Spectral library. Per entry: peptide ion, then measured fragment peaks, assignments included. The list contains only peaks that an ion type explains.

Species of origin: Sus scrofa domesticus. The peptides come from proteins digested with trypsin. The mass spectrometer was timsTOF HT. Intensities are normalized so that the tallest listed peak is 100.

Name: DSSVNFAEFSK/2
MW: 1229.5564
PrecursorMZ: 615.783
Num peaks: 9
381.208 4 y3+
510.250 4 y4+
558.270 4 y10++
581.290 25 y5+
728.360 28 y6+
842.404 100 y7+
941.474 24 y8+
1010.493 6 y9-H2O+
1028.492 25 y9+
Assignment confidence: 0.99

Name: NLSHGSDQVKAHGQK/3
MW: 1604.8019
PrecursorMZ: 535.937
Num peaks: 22
431.221 6 y12+++
469.254 8 y4+
529.939 5 precursor-H2O+++
540.285 13 y5+
596.273 4 b6+
668.384 4 y6+
711.311 10 b7+
750.429 10 y7-NH3+
767.446 5 y7+
839.364 9 b8+
878.472 13 y8-NH3+
1120.560 6 b11-NH3+
1137.572 11 b11+
1154.583 33 y11+
1274.648 13 b12+
1291.650 45 y12+
1360.651 15 y13-H2O+
1378.683 100 y13+
1459.685 6 b14+
1460.688 7 b14+ isotope
1474.755 21 y14-NH3+
1491.747 14 y14+
Assignment confidence: 0.99

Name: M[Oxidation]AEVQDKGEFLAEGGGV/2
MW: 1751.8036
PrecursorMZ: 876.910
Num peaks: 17
348.116 8 b3+
400.179 3 y5-H2O+
418.189 5 y5+
489.233 8 y6+
576.251 3 b10++
602.314 5 y7+
690.277 9 b6+
749.381 8 y8+
818.376 5 b7+
868.398 2 precursor-NH3++
1004.433 5 b9+
1134.488 4 b10-NH3+
1264.605 4 b11+
1335.604 5 b12+
1521.685 20 b14+
1578.722 18 b15+
1752.807 100 precursor+
Assignment confidence: 0.99

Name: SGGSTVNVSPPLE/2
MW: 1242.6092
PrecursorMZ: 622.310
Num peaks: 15
358.196 12 y3+
372.154 9 b5-H2O+
455.246 100 y4+
471.218 22 b6-H2O+
542.282 68 y5+
603.268 10 b7+
685.309 40 b8-NH3+
702.342 44 b8+
755.401 26 y7+
771.363 75 b9-H2O+
789.379 53 b9+
869.384 9 b10-NH3+
886.435 21 b10+
955.505 11 y9+
1096.574 5 b12+
Assignment confidence: 0.99